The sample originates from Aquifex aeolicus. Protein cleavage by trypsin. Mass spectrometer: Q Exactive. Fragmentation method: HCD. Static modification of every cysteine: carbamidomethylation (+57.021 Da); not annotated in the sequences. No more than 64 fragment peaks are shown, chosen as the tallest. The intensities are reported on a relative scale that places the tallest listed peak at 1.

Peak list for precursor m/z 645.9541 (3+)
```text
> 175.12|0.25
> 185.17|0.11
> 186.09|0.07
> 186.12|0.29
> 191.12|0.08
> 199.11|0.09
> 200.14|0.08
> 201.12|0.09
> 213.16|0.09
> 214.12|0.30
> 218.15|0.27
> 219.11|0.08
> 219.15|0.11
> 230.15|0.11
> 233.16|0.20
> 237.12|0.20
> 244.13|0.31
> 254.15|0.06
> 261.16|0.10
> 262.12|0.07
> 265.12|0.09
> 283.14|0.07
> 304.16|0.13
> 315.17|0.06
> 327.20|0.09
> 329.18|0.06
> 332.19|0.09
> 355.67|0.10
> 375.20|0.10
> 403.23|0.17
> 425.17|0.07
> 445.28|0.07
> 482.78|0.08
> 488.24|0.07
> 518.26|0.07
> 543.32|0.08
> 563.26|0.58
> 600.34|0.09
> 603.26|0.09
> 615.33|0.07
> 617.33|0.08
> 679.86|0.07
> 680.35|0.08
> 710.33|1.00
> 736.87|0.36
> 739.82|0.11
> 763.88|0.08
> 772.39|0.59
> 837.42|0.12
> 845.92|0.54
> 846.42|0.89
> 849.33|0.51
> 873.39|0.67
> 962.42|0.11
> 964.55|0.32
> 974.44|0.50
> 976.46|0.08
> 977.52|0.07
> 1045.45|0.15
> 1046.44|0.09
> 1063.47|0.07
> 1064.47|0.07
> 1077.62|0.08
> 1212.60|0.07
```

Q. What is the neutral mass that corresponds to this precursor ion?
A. M = (m/z − 1.00728) × 3 = 1934.840 Da.

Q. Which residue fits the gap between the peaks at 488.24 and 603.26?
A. The separation is 115.02, consistent with aspartate (D) at residue mass 115.03.

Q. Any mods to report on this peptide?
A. None to report.

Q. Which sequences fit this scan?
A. TKEEDMDITYFCVER [secure, 99%]

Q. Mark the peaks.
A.
ion	m/z
y5	710.33
y6	873.39
y4	563.26
b7	849.33
y7	974.44
y1	175.12
y3	403.23
b9-H2O	1045.45
y2	304.16
b8	962.42
b2	230.15
y5^2	355.67
b9-NH3	1046.44
b5	603.26
b9 M+1	1064.47
b9	1063.47
b4	488.24
b7^2	425.17